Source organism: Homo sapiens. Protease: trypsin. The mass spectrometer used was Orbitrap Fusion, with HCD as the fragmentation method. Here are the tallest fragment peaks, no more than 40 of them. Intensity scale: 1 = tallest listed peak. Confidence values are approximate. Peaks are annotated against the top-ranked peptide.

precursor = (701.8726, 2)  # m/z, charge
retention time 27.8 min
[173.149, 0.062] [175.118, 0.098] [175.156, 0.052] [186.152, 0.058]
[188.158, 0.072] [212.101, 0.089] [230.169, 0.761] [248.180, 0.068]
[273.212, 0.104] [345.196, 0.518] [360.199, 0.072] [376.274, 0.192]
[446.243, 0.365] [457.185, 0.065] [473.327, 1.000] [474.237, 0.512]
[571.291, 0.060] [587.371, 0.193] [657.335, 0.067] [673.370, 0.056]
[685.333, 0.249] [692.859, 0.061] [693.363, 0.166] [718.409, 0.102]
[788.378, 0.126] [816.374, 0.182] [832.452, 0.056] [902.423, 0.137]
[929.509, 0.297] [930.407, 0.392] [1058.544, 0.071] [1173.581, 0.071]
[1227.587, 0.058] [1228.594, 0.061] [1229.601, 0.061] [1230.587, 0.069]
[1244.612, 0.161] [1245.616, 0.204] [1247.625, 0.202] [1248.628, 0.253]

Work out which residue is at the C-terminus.
Lysine, K.

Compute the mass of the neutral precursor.
It comes to 1401.731 Da, via (m/z − 1.00728) × 2.

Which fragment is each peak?
376.274 [y1+ +K[TMT6plex]], 473.327 [y2+ +P], 587.371 [y3+ +N], 718.409 [y4+ +M], 832.452 [y5+ +N], 929.509 [y6+ +P], 1058.544 [y7+ +E], 345.196 [b1+ +[TMT6plex]-D], 474.237 [b2+ +E], 571.291 [b3+ +P], 685.333 [b4+ +N], 816.374 [b5+ +M], 930.407 [b6+ +N], 446.243 [a2+], 657.335 [a4+], 788.378 [a5+], 902.423 [a6+], 692.859 [parent-H2O++], 693.363 [parent-NH3++], 212.101 [internal PN], 457.185 [internal PNMN], 230.169 [cleaved tag]

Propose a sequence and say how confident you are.
[TMT6plex]-DEPNMNPK[TMT6plex] (near certain, 99%)

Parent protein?
Myoferlin (MYOF, Q9NZM1), residues 1988 to 1995 (shared; other genes: 1).

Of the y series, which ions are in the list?
y1, y2, y3, y4, y5, y6 and y7.